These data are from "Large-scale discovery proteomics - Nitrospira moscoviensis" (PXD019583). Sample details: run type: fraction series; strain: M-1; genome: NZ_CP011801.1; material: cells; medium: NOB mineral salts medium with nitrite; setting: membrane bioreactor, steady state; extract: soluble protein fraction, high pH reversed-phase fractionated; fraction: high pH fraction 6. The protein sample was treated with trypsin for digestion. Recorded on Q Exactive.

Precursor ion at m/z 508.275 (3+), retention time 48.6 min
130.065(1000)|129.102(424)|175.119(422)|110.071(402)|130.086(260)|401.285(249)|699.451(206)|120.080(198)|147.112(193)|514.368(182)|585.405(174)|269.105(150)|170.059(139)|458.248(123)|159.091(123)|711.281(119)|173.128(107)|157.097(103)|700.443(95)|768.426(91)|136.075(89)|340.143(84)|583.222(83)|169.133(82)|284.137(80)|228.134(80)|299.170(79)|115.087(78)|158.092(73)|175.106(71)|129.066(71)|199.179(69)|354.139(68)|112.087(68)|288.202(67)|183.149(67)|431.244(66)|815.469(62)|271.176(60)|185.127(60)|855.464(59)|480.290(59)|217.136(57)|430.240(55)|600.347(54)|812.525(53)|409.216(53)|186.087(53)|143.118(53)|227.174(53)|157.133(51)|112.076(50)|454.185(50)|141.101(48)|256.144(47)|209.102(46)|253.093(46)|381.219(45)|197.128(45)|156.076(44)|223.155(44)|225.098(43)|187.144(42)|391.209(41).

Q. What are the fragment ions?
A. {"y1": 175.119, "y2": 288.202, "y3": 401.285, "y4": 514.368, "y5": 585.405, "y6": 699.451, "y7": 812.525, "b2": 269.105, "b3": 340.143, "b4": 454.185, "b5": 583.222, "b6": 711.281, "y1-17": 158.092, "y2-17": 271.176, "LNA internal": 299.170, "immonium H": 110.071, "immonium R-17": 112.087}

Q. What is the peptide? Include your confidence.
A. MHANEQLNAIIIR [secure, 99%]

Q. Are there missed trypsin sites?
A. Missed cleavages: none.

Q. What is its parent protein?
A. Putative General secretion pathway protein D (NITMOv2_3369, A0A0K2GFN2), residues 300 to 312.

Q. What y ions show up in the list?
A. y1, y2, y3, y4, y5, y6 and y7.